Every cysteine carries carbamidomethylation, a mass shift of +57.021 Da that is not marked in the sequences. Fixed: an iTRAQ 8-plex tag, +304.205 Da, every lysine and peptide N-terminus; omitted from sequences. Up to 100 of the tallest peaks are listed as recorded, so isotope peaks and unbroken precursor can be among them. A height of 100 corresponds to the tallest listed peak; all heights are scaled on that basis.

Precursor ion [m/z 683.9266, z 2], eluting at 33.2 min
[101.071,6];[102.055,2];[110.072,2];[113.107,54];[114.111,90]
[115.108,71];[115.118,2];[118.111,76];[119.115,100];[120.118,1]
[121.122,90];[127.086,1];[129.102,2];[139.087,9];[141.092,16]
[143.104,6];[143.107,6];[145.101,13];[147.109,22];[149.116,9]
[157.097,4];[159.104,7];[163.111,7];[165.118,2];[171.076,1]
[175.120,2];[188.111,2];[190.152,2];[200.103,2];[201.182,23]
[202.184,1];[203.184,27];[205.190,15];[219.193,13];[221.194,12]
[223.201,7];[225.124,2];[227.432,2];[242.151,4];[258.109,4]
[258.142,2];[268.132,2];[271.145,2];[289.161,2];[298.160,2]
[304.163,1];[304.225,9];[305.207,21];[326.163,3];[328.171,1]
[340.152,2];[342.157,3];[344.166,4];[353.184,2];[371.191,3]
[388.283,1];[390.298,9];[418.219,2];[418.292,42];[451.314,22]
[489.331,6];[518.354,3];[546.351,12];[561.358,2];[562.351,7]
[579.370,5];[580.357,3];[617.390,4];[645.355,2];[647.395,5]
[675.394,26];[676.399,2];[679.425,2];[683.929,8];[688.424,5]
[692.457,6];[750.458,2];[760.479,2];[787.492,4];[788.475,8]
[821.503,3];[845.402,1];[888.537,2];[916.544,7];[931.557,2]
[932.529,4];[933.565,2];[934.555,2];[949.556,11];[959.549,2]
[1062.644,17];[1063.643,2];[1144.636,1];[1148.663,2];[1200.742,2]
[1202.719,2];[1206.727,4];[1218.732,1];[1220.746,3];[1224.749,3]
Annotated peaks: 451.314 y1 +K, 580.357 y2 +E, 679.425 y3 +V, 750.458 y4 +A, 821.503 y5 +A, 949.556 y6 +Q, 418.292 b1 +L, 546.351 b2 +Q, 617.390 b3 +A, 688.424 b4 +A, 787.492 b5 +V, 916.544 b6 +E, 562.351 y2-H2O, 931.557 y6-H2O, 932.529 y6-NH3, 390.298 a1, 518.354 a2, 888.537 a6, 683.929 precursor++, 371.191 int AAVE, 101.071 immonium Q, 102.055 immonium E, 113.107 tag reporter, 114.111 tag reporter, 115.108 tag reporter, 115.118 tag reporter, 118.111 tag reporter, 119.115 tag reporter, 120.118 tag reporter, 121.122 tag reporter
Putative IDs:
1) LQAAVEK | 0.70
2) IAQAVEK | 0.25
Different peptides fit this precursor.
Measured neutral mass: 1365.839 Da

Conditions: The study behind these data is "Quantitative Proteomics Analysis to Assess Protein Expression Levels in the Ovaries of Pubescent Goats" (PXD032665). Source organism: Capra hircus. Sample details: strain: Anhui white goat; material: ovary; itraq mix: prepubertal and pubertal ovaries. The peptides result from digestion with trypsin. Instrument of acquisition: Q Exactive HF.